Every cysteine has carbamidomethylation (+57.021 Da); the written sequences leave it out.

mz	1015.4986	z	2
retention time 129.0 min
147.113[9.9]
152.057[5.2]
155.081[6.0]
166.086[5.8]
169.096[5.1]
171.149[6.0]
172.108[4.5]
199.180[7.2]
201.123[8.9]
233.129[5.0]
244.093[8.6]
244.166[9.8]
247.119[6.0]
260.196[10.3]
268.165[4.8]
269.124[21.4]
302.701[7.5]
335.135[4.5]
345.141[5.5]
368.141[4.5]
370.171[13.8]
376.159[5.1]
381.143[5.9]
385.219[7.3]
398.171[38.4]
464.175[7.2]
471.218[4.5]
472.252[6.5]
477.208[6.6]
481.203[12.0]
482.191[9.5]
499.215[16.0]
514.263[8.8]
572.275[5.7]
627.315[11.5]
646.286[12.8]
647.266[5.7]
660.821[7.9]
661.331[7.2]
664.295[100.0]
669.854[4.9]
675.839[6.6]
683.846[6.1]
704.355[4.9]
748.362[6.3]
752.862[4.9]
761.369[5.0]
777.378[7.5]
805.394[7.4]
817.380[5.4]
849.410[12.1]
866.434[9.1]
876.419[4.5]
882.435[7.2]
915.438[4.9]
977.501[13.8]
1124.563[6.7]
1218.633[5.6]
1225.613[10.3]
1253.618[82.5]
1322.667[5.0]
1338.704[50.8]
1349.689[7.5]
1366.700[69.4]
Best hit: RVEEFSTKFEIPGNETF
Assignment confidence: secure
PTMs: none
Calculated mass: 2028.9793 Da
Precursor mass error: +1.7 ppm
Matched intensity: 60%
Bonds covered: 10 of 16
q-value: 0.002
From protein: Serine hydroxymethyltransferase (mel-32, P50432)
Location: 491-507
Organism: Caenorhabditis elegans
Measured neutral mass: 2028.983 Da
Fragment assignments: int PG = 155.081; y1 = 166.086; int NE = 244.093; int IPG = 268.165; int PGN = 269.124; int NET = 345.141; b3 = 385.219; int PGNET = 499.215; b4 = 514.263; b10++ = 627.315; y6-H2O = 646.286; y6-NH3 = 647.266; b5 = 661.331; y6 = 664.295; b6 = 748.362; y7 = 777.378; b7 = 849.410; b15++ = 882.435; b8 = 977.501; b10 = 1253.618; a11 = 1338.704; b11 = 1366.700

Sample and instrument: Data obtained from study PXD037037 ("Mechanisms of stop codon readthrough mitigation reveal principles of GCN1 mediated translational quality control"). The study covers Caenorhabditis elegans and Homo sapiens. For digestion, trypsin was used. Instrument = Q Exactive HF; fragmentation = HCD.